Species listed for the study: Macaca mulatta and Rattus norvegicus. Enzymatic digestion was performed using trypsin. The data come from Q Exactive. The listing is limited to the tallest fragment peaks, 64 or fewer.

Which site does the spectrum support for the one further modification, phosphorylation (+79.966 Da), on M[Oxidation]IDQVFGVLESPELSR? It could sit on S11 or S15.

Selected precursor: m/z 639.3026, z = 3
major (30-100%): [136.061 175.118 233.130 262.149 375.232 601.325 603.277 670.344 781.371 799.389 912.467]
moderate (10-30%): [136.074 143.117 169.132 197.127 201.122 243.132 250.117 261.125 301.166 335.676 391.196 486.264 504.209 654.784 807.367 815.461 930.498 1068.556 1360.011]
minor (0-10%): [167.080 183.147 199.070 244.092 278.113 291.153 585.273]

Compatible with y2 at 262.149, y3 at 375.232 and y5 at 601.325: S11. Not compatible: S15. The modified site is S11, giving M[Oxidation]IDQVFGVLES[Phospho]PELSR.

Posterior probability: 0.99
Peak annotations: 175.118 y1; 197.127 b2-CH4SO; 201.122 internal LS; 233.130 a2; 243.132 internal LE; 244.092 internal DQ; 261.125 b2; 262.149 y2; 301.166 y5^2; 335.676 y6-H3PO4^2; 375.232 y3; 486.264 y4-H2O; 504.209 b4; 601.325 y5; 603.277 b5; 670.344 y6-H3PO4; 799.389 y7-H3PO4; 807.367 b7; 912.467 y8-H3PO4; 1068.556 y10-H3PO4